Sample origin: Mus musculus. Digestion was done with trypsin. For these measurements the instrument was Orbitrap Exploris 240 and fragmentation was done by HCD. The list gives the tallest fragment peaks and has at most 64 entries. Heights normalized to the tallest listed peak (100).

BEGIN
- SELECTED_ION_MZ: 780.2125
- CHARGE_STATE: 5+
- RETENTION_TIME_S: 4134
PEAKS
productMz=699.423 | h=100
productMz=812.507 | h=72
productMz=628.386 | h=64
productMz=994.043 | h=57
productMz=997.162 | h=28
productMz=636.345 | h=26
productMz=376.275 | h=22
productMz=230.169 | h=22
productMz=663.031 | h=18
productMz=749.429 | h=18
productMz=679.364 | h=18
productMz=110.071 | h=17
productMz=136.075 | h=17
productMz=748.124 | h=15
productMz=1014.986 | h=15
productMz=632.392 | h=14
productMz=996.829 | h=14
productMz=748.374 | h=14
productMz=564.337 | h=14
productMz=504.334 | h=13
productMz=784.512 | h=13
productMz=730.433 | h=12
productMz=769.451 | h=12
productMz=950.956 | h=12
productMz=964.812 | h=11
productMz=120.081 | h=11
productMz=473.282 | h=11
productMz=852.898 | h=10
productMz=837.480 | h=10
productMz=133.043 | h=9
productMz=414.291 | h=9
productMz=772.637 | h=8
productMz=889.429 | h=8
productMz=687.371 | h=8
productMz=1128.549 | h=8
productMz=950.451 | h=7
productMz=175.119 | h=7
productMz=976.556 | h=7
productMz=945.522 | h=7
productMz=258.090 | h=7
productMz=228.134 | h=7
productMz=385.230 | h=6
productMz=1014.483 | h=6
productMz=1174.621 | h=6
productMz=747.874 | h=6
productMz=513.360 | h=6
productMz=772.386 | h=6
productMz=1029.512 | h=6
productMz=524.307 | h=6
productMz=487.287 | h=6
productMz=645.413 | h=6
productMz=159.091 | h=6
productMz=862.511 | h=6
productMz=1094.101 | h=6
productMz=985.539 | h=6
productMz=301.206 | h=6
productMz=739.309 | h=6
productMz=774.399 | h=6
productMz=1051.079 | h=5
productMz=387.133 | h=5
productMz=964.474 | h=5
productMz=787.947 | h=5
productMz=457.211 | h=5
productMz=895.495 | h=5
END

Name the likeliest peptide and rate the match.
[+229.1629]-AIVDALPPPC[+57.0215]ESAC[+57.0215]SLPTDVDK[+229.1629]WFHQQK[+229.1629]
Probability: 99%

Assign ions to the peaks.
110.071 immonium H; 120.081 immonium F; 133.043 immonium C(cam); 159.091 immonium W; 230.169 intact tag; 258.090 internal PC[+57.0215]; 301.206 b1; 376.275 y1; 385.230 y4++; 387.133 internal PC[+57.0215]E; 414.291 b2; 487.287 y7+++; 504.334 y2; 513.360 b3; 628.386 b4; 632.392 y3; 663.031 y12+++; 699.423 b5; 730.433 y7++; 769.451 y4; 784.512 a6; 787.947 y8++; 812.507 b6; 837.480 y9++; 945.522 y11++; 964.474 y20+++; 964.812 y20+++ isotope; 985.539 y12-NH3++; 994.043 y12++; 996.829 y21+++; 997.162 y21+++ isotope; 1094.101 y14++

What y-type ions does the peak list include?
y1, y2, y3, y4, y7, y8, y9, y11, y12, y14, y20 and y21.

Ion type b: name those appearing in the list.
b1, b2, b3, b4, b5 and b6.

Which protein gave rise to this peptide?
Inorganic pyrophosphatase (Ppa1, Q9D819), residues 261 to 288.

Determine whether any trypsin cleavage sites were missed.
Yes: after K22 (1 in all).